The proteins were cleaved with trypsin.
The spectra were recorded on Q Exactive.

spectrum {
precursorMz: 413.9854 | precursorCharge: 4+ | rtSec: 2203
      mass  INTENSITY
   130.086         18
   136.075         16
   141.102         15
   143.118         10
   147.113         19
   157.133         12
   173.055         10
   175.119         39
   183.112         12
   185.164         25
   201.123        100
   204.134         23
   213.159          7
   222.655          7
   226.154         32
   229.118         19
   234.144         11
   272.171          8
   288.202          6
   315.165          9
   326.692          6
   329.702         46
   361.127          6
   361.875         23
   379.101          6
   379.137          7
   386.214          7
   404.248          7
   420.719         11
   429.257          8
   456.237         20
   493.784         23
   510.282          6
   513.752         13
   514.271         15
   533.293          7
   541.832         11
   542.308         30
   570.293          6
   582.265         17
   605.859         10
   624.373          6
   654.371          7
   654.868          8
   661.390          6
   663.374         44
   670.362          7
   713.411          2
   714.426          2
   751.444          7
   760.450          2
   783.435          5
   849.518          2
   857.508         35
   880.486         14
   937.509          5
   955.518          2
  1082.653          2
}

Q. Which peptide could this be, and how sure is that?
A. DLVDGAPKPVKEGISK
Certainty: 0.99

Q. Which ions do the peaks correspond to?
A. y1-NH3 130.086, y1 147.113, a2 201.123, b2 229.118, y2 234.144, internal KEG 315.165, y4 404.248, y8²⁺ 429.257, y5 533.293, y10²⁺ 541.832, y12²⁺ 605.859, internal PVKEGI 624.373, y13-H2O²⁺ 654.371, y13-H2O²⁺+i 654.868, y6 661.390, y13²⁺ 663.374, y7 760.450, y8 857.508, y10 1082.653

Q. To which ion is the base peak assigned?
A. m/z 201.123 is identified as a2, representing the first 2 residues (DL), charge 1+, minus CO.

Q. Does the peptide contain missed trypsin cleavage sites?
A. 1, located after K11.